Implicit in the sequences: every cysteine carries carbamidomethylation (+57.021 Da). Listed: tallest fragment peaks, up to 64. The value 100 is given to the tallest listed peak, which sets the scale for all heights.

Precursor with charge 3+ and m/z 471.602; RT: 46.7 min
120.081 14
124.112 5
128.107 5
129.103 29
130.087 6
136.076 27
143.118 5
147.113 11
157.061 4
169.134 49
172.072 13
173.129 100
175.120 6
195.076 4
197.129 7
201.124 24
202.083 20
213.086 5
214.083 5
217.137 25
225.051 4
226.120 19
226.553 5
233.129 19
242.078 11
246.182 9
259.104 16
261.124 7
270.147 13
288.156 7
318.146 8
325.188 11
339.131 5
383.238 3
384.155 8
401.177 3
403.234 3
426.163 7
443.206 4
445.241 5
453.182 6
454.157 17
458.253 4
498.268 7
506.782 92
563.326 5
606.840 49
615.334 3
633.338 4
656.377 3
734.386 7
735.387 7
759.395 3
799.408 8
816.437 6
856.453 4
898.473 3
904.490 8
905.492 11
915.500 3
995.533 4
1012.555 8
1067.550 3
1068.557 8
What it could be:
  TVSIPVGEELRGR	99%
Modifications: none; Monoisotopic mass: 1411.7783 Da; Share of listed intensity explained: 49%; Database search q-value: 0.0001; Protein: Type III secretion system ATPase, FliI/YscN (Ferpe_0492, H9UAT7); Stretches of unproven order: G7-G12
Fragment assignments:
173.129	a2
506.782	y9++
606.840	y11++
169.134	int. PV-CO
201.124	b2
270.147	b3-H2O
799.408	y7-NH3
1012.555	y9
197.129	int. PV
498.268	y9-NH3++
288.156	b3
816.437	y7
175.120	y1
563.326	y10++
458.253	y8++
995.533	y9-NH3
915.500	y8
656.377	y12++
898.473	y8-NH3
Another precursor seems to contribute: IMPYGITYSHVK (3+, m/z 470.25): y1 147.113, y2 246.182, y3 383.238, y5 633.338, y6 734.386, y8 904.490, y9 1067.550

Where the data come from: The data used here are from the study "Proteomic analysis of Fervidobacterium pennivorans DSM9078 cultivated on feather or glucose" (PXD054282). The material is from Fervidobacterium pennivorans DSM 9078. Recorded for this sample: strain: DSM 9078; genome: CP003260. Protease: trypsin. Acquired on Orbitrap Exploris 480.